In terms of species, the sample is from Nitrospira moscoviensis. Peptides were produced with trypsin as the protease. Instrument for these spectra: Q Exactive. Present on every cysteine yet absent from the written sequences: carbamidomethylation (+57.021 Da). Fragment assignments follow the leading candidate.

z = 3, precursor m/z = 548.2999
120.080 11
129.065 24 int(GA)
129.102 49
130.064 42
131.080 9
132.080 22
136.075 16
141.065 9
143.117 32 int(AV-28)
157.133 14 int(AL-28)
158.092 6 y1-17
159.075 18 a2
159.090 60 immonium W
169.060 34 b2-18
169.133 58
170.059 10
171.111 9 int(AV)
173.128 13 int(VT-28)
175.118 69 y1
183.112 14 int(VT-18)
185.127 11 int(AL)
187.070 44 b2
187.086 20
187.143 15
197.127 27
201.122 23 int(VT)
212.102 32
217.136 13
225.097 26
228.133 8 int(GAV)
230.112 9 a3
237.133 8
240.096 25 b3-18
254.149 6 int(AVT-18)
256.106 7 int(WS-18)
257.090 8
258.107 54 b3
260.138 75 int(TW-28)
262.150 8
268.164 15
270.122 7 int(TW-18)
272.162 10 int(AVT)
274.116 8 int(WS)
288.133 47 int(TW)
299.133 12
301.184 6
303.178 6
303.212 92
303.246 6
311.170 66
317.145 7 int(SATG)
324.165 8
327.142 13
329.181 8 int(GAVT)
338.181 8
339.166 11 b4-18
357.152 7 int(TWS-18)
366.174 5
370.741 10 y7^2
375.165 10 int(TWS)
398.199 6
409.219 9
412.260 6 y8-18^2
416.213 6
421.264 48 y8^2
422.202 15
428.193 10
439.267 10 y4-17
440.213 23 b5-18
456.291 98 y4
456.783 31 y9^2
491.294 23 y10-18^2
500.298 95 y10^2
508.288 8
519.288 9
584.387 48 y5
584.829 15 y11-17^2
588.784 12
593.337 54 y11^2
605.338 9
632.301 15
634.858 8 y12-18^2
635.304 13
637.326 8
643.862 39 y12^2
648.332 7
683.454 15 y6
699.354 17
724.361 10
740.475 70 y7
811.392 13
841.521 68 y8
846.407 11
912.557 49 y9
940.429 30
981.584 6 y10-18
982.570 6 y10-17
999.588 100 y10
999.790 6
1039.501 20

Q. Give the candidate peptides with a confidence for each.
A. EGAVTWSATGVKPALR
P(correct): 0.99